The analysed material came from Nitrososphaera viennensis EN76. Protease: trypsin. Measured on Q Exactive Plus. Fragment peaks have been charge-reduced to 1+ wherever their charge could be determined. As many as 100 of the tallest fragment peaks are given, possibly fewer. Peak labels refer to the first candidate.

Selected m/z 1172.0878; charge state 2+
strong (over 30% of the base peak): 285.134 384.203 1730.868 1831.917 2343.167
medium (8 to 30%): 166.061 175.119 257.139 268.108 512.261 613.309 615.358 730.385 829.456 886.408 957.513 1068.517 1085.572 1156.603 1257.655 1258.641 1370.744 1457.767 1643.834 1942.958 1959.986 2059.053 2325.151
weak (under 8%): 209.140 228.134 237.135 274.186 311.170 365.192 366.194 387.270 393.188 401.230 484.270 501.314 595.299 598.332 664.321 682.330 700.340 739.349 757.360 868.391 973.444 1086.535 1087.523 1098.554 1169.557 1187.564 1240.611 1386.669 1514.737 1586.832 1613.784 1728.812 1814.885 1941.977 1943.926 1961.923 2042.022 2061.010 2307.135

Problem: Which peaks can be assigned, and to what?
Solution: 285.134 b2; 2343.167 p; 384.203 b3; 1831.917 y17; 1730.868 y16; 615.358 y5; 1457.767 y13; 1643.834 y15; 1257.655 y11; 1959.986 y18; 1156.603 y10; 2059.053 y19; 512.261 b4; 730.385 y6; 175.119 y1; 957.513 y8; 886.408 b8; 1068.517 b10-H2O; 257.139 a2; 1370.744 y12; 829.456 y7; 1085.572 y9; 1942.958 y18-NH3; 613.309 b5; 1086.535 b10; 595.299 b5-H2O; 1187.564 b11; 1728.812 b16; 682.330 b6-H2O; 1586.832 y14; 274.186 y2; 1386.669 b13; 700.340 b6; 1613.784 b15; 1941.977 y18-H2O; 237.135 int(HV); 1814.885 y17-NH3; 366.194 b3-H2O; 973.444 b9; 501.314 y4; 1514.737 b14; 1240.611 b12-H2O; 2042.022 y19-NH3; 484.270 a4; 1098.554 y20²⁺; 387.270 y3; 365.192 int(HVQ); 739.349 b7-H2O; 228.134 int(VQ); 1169.557 b11-H2O; 209.140 int(HV-CO); 757.360 b7; 868.391 b8-H2O; 598.332 y5-NH3

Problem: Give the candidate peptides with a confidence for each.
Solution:
* FHVQTSGESLTAQQVDNNIVR, confident, 99%

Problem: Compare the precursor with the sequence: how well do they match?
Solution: The calculated m/z equals 1172.0880; accordingly, the error equals -0.2 ppm.